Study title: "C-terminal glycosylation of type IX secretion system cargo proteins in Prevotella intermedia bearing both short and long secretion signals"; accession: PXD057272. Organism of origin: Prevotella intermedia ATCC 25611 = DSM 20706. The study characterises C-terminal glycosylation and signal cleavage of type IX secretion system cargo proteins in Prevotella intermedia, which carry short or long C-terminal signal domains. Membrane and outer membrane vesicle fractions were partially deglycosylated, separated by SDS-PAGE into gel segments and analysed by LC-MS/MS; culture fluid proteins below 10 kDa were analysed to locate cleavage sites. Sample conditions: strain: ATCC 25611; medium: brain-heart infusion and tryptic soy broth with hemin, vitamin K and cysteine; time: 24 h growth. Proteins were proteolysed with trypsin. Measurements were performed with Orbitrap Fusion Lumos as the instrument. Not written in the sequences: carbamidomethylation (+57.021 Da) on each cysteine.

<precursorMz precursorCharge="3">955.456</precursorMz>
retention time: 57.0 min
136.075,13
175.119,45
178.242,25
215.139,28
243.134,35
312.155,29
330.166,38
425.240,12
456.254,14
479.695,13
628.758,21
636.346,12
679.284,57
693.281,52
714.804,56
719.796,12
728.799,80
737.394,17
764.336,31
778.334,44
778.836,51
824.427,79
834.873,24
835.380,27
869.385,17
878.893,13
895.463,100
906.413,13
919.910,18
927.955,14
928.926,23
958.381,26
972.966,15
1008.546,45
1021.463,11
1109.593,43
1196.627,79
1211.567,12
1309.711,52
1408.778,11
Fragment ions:
175.119	y1
636.346	y5
737.394	y6
824.427	y7
895.463	y8
1008.546	y9
1109.593	y10
1196.627	y11
1309.711	y12
1408.778	y13
1211.567	y22++
243.134	b2
330.166	b3
958.381	b8
456.254	y4-NH3
312.155	b3-H2O
425.240	b4-H2O
215.139	a2
136.075	imm Y
Best hit: LESIYAQDPSNEAVLSTLASTYNALR + a calcium ion in place of two protons (+37.947 Da) (site open) [strong]
Observed mass: 2863.346 Da